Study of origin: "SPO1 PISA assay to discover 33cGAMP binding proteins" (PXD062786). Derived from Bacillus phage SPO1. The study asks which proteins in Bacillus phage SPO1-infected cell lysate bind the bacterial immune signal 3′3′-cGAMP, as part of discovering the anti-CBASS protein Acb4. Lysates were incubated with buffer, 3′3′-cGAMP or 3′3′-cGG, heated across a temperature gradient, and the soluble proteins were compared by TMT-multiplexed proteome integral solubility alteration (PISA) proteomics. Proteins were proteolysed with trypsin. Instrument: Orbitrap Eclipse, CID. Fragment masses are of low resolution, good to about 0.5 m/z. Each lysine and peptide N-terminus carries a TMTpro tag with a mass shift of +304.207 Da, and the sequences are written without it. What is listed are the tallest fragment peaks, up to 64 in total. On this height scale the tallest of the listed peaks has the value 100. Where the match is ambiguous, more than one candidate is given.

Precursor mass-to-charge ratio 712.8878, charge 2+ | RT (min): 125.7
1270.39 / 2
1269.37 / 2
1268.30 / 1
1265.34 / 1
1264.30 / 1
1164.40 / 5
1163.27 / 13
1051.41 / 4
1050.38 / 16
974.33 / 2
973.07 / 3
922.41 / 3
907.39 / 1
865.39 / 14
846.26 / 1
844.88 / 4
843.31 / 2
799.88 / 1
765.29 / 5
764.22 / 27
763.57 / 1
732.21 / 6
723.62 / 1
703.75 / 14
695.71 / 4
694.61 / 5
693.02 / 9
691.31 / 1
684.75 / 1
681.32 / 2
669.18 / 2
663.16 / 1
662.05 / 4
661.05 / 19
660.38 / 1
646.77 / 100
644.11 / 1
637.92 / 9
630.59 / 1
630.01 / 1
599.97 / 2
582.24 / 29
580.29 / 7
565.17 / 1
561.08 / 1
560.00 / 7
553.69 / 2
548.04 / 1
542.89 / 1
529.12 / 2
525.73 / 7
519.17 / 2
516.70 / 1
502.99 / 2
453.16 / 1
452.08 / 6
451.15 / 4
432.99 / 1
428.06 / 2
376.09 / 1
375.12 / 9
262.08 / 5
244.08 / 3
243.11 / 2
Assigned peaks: 262.08 [y2 +EN]; 375.12 [y3 +L]; 560.00 [y5 +GQ]; 661.05 [y6 +T]; 732.21 [y7 +A]; 452.08 [b1 +F]; 580.29 [b2 +Q]; 693.02 [b3 +L]; 764.22 [b4 +A]; 865.39 [b5 +T]; 922.41 [b6 +G]; 1050.38 [b7 +Q]; 1163.27 [b8 +L]; 244.08 [y2-H2O]; 703.75 [p-H2O++]; 376.09 [y3 isotope]; 453.16 [b1 isotope]; 561.08 [y5 isotope]; 662.05 [y6 isotope]; 765.29 [b4 isotope]; 1051.41 [b7 isotope]; 1164.40 [b8 isotope]
Candidate peptides:
#1 FQLATGQLEN - high, 99%
Modified residues: only the fixed ones | Elemental formula: C57[13C]7H102N14[15N]2O20 | Calculated mass: 1423.7632 Da | Error: -1.5 ppm | Share of listed intensity explained: 46% | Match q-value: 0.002 | Precursor neutral mass: 1423.761 Da | Peptide ends: one end was not made by the enzyme | Residues the ladder does not order: E9-N10